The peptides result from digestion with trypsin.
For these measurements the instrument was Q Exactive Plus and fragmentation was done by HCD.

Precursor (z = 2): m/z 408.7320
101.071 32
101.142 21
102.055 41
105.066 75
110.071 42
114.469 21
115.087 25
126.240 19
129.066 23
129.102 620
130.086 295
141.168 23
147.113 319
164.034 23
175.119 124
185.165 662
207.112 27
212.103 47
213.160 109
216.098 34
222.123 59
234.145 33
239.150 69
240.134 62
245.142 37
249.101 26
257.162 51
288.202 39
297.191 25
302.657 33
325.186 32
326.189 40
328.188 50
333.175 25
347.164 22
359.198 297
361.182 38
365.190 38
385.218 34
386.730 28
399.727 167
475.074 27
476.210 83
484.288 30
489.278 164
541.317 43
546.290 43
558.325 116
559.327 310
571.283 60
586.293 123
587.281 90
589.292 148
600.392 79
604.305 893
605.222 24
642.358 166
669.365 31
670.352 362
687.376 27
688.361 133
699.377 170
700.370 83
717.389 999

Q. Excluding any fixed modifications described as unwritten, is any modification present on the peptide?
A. The answer is no.

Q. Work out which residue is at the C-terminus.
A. That is lysine (K).

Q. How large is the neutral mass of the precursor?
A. Multiplying (m/z − 1.00728) by 2 gives a neutral mass of 815.449 Da.

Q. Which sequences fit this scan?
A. {"VLDRGEK": "99%"}

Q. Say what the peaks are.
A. {"y1": 147.113, "y3": 333.175, "y4": 489.278, "y4²⁺": 245.142, "y5": 604.305, "y5²⁺": 302.657, "y6": 717.389, "y6²⁺": 359.198, "b2": 213.160, "b3": 328.188, "b4": 484.288, "b6": 670.352, "y1-H2O": 129.102, "y1-NH3": 130.086, "y5-H2O": 586.293, "y5-NH3": 587.281, "y6-H2O": 699.377, "a2": 185.165, "a6": 642.358, "precursor-H2O²⁺": 399.727, "internal LDR": 385.218, "immonium E": 102.055}

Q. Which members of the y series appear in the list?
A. y1, y3, y4, y5 and y6.

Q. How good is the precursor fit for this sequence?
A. The error is -0.8 ppm relative to the theoretical m/z of 408.7323.